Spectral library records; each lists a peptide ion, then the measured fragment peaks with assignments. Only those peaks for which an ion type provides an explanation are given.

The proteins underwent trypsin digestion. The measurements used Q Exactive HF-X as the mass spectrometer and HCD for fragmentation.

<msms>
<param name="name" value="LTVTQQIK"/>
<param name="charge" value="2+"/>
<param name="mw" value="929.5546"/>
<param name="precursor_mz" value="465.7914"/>
<mz_values>129.104 130.088 147.115 187.147 197.131 215.142 358.178 457.244 617.370 716.436 817.488</mz_values>
<intensity_values>93 59 100 77 28 47 14 17 72 100 45</intensity_values>
<label>"y1-H2O" "y1-NH3" "y1" "a2" "b2-H2O" "b2" "internal TQQ" "internal VTQQ" "y5" "y6" "y7"</label>
</msms>
How sure: 0.98

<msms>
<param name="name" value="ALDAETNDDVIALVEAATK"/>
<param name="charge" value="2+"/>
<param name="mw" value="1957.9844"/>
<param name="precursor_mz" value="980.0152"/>
<mz_values>147.114 157.136 185.131 187.074 201.090 248.164 300.159 316.118 319.203 343.201 371.198 390.240 472.245 500.241 519.285 618.355 731.440 802.477 915.564 1014.633 1129.667 1244.693 1358.738 1459.780 1588.822</mz_values>
<intensity_values>14 44 37 20 15 20 100 22 19 13 30 34 13 25 57 46 31 74 63 18 24 24 38 57 18</intensity_values>
<label>"y1" "a2" "b2" "internal DA" "internal AE" "y2" "b3" "internal DAE" "y3" "a4" "b4" "y4" "a5" "b5" "y5" "y6" "y7" "y8" "y9" "y10" "y11" "y12" "y13" "y14" "y15"</label>
</msms>
How sure: 0.99

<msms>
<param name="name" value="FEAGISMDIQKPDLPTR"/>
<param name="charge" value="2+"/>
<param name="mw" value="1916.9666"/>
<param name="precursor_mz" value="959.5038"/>
<mz_values>120.082 175.121 249.126 277.122 348.160 373.224 405.181 486.310 490.272 518.266 698.393 700.873 785.924 786.426 821.446 826.490 851.372 954.547 1067.631 1182.663 1313.697 1400.740</mz_values>
<intensity_values>30 28 15 28 14 33 35 86 26 15 100 16 18 20 39 28 13 33 25 26 17 54</intensity_values>
<label>"Imm-F" "y1" "a2" "b2" "b3" "y3" "b4" "y4" "a5" "b5" "y6" "y12^2" "y14^2" "y14^2 iso1" "y15^2" "y7" "b8" "y8" "y9" "y10" "y11" "y12"</label>
</msms>
How sure: 0.99

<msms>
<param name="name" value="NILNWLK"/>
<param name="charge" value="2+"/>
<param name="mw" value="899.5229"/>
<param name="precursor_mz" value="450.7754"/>
<mz_values>129.104 130.088 147.115 159.094 199.183 200.142 227.179 228.137 260.200 272.179 300.174 301.134 337.207 341.224 414.219 446.282 527.305 543.300 560.326 656.388 673.412 786.500</mz_values>
<intensity_values>5 6 11 10 5 100 2 23 9 2 2 4 2 2 23 10 4 3 19 2 63 3</intensity_values>
<label>"y1-H2O" "y1-NH3" "y1" "Imm-W" "internal IL-CO" "a2" "internal IL" "b2" "y2" "internal WL-CO" "internal WL" "internal NW" "y5^2" "b3" "internal LNW" "y3" "internal ILNW" "y4-NH3" "y4" "y5-NH3" "y5" "y6"</label>
</msms>
How sure: 0.99

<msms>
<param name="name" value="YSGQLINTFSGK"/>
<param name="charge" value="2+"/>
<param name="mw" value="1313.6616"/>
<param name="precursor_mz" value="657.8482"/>
<mz_values>129.104 130.088 136.078 147.115 223.110 251.106 291.170 653.335 766.419 879.504 1151.618</mz_values>
<intensity_values>66 51 59 100 29 16 12 29 31 23 20</intensity_values>
<label>"y1-H2O" "y1-NH3" "Imm-Y" "y1" "a2" "b2" "y3" "y6" "y7" "y8" "y11"</label>
</msms>
How sure: 0.99